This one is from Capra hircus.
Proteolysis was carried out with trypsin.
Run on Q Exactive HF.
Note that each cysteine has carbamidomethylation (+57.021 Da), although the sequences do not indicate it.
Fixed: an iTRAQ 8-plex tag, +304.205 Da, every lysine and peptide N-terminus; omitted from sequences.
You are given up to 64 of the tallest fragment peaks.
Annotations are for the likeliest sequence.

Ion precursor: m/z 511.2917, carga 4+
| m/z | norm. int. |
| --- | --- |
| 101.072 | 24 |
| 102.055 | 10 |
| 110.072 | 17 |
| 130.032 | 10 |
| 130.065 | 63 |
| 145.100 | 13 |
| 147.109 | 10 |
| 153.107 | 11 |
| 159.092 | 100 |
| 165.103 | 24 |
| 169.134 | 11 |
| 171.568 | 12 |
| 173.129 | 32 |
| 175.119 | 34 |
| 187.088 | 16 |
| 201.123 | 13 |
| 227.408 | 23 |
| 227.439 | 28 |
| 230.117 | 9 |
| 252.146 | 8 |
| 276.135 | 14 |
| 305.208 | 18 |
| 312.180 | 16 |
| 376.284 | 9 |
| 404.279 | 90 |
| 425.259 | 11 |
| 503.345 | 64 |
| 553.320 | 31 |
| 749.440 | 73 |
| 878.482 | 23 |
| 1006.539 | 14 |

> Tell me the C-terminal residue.
Arginine (R).

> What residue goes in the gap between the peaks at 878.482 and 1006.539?
The spacing comes out at 128.057. That corresponds to glutamine (Q), residue mass 128.059.

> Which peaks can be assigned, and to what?
175.12 is y1+ +R, 312.18 is y2+ +H, 425.26 is y3+ +L, 553.32 is y4+ +Q, 749.44 is y6+ +PV, 878.48 is y7+ +E, 1006.54 is y8+ +Q, 404.28 is b1+ +V, 503.35 is b2+ +V, 376.28 is a1+, 173.13 is int TV-CO, 201.12 is int TV, 276.14 is int FQ, 101.07 is immonium Q, 102.06 is immonium E, 110.07 is immonium H, 159.09 is immonium W

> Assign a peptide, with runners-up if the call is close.
VVWTVFQEPVQLHR
P(correct): 99%

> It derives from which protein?
Carbonic anhydrase 4 (A0A8C2XYC1), residues 227 to 240 (not unique: other genes encoding it, 2).